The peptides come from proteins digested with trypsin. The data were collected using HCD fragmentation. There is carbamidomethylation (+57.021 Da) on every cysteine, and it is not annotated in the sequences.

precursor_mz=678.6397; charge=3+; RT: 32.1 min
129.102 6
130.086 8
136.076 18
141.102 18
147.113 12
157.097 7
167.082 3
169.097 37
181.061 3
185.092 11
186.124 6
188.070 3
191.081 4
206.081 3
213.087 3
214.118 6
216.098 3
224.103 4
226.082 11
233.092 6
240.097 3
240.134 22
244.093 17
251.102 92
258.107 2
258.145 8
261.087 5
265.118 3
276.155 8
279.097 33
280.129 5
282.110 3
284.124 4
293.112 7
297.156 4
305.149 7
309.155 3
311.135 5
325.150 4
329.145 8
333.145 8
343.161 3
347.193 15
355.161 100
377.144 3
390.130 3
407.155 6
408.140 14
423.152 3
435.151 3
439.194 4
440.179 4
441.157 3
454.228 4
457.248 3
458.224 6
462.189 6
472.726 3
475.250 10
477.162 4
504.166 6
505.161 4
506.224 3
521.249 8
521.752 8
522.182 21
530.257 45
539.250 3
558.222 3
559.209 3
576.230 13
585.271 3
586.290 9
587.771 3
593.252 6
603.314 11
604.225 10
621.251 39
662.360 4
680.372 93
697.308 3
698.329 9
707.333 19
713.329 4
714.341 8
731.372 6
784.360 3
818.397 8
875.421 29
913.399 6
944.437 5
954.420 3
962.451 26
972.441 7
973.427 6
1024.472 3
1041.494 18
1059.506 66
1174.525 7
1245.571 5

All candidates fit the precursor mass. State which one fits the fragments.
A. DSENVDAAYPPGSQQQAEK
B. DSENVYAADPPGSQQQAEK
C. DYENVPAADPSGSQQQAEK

C fits best. Compare the matched b and y ions: 8 for A, 8 for B and 19 for C.

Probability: 0.99
Ion assignments: 147.113 y(1), 276.155 y(2), 347.193 y(3), 475.250 y(4), 603.314 y(5), 731.372 y(6), 818.397 y(7), 875.421 y(8), 962.451 y(9), 1059.506 y(10), 530.257 y(10)²⁺, 1174.525 y(11), 587.771 y(11)²⁺, 1245.571 y(12), 707.333 y(14)²⁺, 279.097 b(2), 408.140 b(3), 522.182 b(4), 621.251 b(5), 129.102 y(1)-H2O, 130.086 y(1)-NH3, 258.145 y(2)-H2O, 458.224 y(4)-NH3, 714.341 y(6)-NH3, 944.437 y(9)-H2O, 472.726 y(9)-H2O²⁺, 1041.494 y(10)-H2O, 521.249 y(10)-H2O²⁺, 698.329 y(14)-H2O²⁺, 261.087 b(2)-H2O, 390.130 b(3)-H2O, 505.161 b(4)-NH3, 604.225 b(5)-NH3, 251.102 a(2), 593.252 a(5), 141.102 internal-PA-CO, 157.097 internal-PS-CO, 167.082 internal-PS-H2O, 169.097 internal-PA, 185.092 internal-PS, 186.124 internal-NV-CO, 213.087 internal-DP, 214.118 internal-NV, 216.098 internal-SQ, 226.082 internal-EN-H2O, 240.134 internal-PAA, 244.093 internal-EN, 258.107 internal-AAD, 265.118 internal-YE-CO, 284.124 internal-ADP, 293.112 internal-YE, 311.135 internal-QAE-H2O, 325.150 internal-ENV-H2O, 329.145 internal-QAE, 343.161 internal-ENV, 355.161 internal-PAAD, 407.155 internal-YEN, 506.224 internal-YENV, 136.076 immonium Y, 521.752 y(10)-H2O²⁺ iso1